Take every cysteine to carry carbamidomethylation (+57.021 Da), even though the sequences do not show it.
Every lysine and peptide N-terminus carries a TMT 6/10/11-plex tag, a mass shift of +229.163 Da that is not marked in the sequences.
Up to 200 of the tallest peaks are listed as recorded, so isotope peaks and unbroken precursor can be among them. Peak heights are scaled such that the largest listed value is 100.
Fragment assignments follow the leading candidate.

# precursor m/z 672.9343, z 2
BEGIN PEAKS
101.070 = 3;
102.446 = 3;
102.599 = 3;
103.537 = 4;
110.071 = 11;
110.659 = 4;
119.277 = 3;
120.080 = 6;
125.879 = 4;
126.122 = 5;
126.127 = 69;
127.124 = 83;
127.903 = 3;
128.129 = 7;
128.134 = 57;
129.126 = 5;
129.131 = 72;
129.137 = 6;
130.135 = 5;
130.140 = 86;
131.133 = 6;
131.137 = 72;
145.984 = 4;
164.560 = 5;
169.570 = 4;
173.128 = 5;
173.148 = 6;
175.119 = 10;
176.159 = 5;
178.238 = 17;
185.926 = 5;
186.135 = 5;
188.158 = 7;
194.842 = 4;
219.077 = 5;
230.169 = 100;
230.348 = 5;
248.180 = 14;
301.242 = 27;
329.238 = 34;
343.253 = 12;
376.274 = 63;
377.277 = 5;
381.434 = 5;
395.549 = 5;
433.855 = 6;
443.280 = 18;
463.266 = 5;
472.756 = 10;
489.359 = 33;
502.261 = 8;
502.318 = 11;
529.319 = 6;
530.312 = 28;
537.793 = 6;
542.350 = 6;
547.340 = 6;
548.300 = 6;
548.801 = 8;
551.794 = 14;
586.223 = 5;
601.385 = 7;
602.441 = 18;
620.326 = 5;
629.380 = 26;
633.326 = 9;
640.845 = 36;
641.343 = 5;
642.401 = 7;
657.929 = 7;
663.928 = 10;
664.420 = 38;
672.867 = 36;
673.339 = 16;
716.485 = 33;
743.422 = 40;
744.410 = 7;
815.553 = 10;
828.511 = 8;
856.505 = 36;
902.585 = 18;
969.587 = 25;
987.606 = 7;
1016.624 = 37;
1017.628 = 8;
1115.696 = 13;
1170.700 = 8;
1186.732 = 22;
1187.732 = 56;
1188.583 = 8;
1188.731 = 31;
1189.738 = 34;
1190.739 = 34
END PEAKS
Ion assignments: reporter ion 126.122, reporter ion 126.127, reporter ion 127.124, reporter ion 128.129, reporter ion 128.134, reporter ion 129.126, reporter ion 129.131, reporter ion 129.137, reporter ion 130.135, reporter ion 130.140, reporter ion 131.133, reporter ion 131.137, intact tag 230.169, a1 301.242, b1 329.238, y1 376.274, y1 13C 377.277, b2 443.280, y2 489.359, a3 502.318, b3 530.312, a4 601.385, y3 602.441, b4 629.380, prec-H2O++ 663.928, prec-NH3++ 664.420, y4 716.485, b5 743.422, y5 815.553, a6 828.511, b6 856.505, y6 902.585, b7 969.587, y7 1016.624, y7 13C 1017.628
Proposed sequence: VNSVNILK [confident]
Calculated monoisotopic mass: 1343.8542 Da
Explained intensity: 65%
Protein: T-complex protein 1 subunit alpha (TCP1, A0ABI7Z4U7)
Position in protein: 206-213
Neutral mass: 1343.854 Da
Specificity: one end was not made by the enzyme
Order not fixed by the main ion series: none

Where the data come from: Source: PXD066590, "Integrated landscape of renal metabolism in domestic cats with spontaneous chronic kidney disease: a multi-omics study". The sample was prepared from Felis catus. Experimental condition: material: kidney cortex. Proteins were subjected to digestion with trypsin. Instrument used: Orbitrap Fusion Lumos.